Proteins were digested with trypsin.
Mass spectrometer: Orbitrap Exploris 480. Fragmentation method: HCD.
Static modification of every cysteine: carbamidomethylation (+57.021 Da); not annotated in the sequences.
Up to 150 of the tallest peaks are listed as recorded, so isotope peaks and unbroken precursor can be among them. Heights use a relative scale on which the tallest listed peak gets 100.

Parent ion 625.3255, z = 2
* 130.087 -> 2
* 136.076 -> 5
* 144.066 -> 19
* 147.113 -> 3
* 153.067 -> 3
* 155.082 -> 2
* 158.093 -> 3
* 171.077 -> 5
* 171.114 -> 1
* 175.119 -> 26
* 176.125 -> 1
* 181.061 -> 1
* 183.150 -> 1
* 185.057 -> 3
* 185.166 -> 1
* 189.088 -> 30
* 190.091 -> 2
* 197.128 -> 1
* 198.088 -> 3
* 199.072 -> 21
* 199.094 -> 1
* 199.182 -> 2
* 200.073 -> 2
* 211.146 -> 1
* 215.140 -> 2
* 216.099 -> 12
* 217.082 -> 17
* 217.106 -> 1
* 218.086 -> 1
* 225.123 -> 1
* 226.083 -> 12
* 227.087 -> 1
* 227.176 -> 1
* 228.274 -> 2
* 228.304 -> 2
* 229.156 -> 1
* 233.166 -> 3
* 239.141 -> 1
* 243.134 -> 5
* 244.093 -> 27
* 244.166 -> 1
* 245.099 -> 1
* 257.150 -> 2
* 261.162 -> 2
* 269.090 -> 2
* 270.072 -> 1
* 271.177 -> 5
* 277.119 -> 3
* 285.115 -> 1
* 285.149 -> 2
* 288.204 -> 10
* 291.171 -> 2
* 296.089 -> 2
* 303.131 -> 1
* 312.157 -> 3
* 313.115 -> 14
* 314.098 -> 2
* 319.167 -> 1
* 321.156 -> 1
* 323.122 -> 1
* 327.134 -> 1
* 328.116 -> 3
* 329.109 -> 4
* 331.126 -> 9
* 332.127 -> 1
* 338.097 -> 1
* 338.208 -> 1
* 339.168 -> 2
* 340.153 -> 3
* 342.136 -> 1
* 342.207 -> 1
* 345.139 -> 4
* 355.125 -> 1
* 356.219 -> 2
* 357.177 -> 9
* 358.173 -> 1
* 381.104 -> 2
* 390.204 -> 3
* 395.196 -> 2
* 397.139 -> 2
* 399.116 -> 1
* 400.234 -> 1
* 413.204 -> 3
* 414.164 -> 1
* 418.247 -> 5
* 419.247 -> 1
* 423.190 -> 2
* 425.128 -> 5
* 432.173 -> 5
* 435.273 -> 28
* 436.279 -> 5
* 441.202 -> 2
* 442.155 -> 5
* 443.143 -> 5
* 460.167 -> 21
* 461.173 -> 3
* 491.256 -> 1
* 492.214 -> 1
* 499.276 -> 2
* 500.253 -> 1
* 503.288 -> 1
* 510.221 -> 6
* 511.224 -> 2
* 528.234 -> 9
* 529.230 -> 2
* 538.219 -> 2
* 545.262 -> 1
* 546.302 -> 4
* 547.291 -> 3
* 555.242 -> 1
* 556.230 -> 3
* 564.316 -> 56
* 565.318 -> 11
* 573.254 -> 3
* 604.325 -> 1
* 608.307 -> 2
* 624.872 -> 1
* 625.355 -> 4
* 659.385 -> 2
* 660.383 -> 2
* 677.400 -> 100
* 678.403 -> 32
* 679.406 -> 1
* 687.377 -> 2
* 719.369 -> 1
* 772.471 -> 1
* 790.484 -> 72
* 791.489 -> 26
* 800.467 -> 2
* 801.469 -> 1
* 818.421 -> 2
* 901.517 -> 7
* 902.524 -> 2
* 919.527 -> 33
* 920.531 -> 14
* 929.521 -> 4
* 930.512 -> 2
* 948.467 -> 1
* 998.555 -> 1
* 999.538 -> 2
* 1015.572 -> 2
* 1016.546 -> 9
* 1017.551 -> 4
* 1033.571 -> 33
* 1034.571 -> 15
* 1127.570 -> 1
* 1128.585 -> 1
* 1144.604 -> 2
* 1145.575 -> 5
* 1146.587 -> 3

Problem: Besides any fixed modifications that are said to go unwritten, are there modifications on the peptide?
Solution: Negative.

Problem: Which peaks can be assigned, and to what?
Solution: 175.12 -> y1 +R, 288.20 -> y2 +L, 435.27 -> y3 +F, 564.32 -> y4 +E, 677.40 -> y5 +L, 790.48 -> y6 +L, 919.53 -> y7 +E, 1033.57 -> y8 +N, 217.08 -> b2 +DT, 331.13 -> b3 +N, 460.17 -> b4 +E, 573.25 -> b5 +L, 158.09 -> y1-NH3, 271.18 -> y2-NH3, 418.25 -> y3-NH3, 546.30 -> y4-H2O, 547.29 -> y4-NH3, 659.39 -> y5-H2O, 772.47 -> y6-H2O, 901.52 -> y7-H2O, 1016.55 -> y8-NH3, 199.07 -> b2-H2O, 313.12 -> b3-H2O, 314.10 -> b3-NH3, 442.16 -> b4-H2O, 443.14 -> b4-NH3, 555.24 -> b5-H2O, 556.23 -> b5-NH3, 189.09 -> a2, 303.13 -> a3, 432.17 -> a4, 198.09 -> int(TN-H2O), 199.18 -> int(LL-CO), 215.14 -> int(EL-CO), 216.10 -> int(TN), 225.12 -> int(EL-H2O), 226.08 -> int(NE-H2O), 227.18 -> int(LL), 233.17 -> int(FL-CO), 243.13 -> int(EL), 244.09 -> int(NE), 261.16 -> int(FL), 277.12 -> int(EF), 338.21 -> int(ELL-H2O), 339.17 -> int(NEL-H2O), 345.14 -> int(TNE), 356.22 -> int(ELL), 357.18 -> int(NEL), 390.20 -> int(LEF), 503.29 -> int(LLEF), 176.13 -> y1 M+1, 190.09 -> a2 M+1, 200.07 -> b2-H2O M+1, 218.09 -> b2 M+1, 227.09 -> int(NE-H2O) M+1, 245.10 -> int(NE) M+1, 332.13 -> b3 M+1, 419.25 -> y3-NH3 M+1, 436.28 -> y3 M+1, 461.17 -> b4 M+1, 565.32 -> y4 M+1, 678.40 -> y5 M+1, 679.41 -> y5 M+2, 791.49 -> y6 M+1, 902.52 -> y7-H2O M+1, 920.53 -> y7 M+1, 1017.55 -> y8-NH3 M+1, 1034.57 -> y8 M+1

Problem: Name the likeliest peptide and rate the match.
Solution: {"DTNELLEFLR": "very strong"}

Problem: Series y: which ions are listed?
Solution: y1, y2, y3, y4, y5, y6, y7 and y8.